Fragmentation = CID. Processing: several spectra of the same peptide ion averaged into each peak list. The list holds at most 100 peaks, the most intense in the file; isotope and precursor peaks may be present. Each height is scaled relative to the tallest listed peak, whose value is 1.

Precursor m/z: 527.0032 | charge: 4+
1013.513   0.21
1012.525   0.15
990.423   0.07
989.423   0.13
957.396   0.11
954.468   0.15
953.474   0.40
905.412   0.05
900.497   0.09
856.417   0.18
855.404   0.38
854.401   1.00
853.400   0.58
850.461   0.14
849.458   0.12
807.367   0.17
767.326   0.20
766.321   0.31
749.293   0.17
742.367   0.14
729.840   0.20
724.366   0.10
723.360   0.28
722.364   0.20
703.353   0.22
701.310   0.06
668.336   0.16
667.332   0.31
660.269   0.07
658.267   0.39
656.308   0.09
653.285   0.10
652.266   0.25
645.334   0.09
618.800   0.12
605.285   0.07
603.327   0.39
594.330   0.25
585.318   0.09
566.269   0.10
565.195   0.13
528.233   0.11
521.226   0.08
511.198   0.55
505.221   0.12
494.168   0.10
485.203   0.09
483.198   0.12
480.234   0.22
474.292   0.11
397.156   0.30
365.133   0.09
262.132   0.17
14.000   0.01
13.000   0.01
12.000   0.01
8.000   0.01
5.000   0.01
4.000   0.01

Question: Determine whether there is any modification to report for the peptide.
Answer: No.

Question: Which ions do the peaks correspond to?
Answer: [(474.29, "y(4)"), (603.33, "y(5) +E"), (849.46, "y(7) +FV"), (1012.53, "y(8) +Y"), (618.80, "y(10)^2 +SH"), (667.33, "y(11)^2 +P"), (397.16, "b(4)"), (511.20, "b(5) +N"), (658.27, "b(6) +F"), (585.32, "y(5)-H2O"), (566.27, "y(9)-H2O^2"), (494.17, "b(5)-NH3"), (485.20, "int PSHY"), (505.22, "int FVEE")]

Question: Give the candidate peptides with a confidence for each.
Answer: GAHMNFNPSHYFVEEVVK
Chance of being right: 99%

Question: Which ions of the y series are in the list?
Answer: y4, y5, y7, y8, y10 and y11.

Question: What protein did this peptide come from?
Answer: Sucrose-phosphate synthase (SPS, P31927), residues 44 to 61.

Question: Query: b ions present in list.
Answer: b4, b5 and b6.

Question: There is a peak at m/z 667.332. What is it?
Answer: m/z 667.332 is due to y(11)^2, that is, the last 11 residues (PSHYFVEEVVK), charge 2+.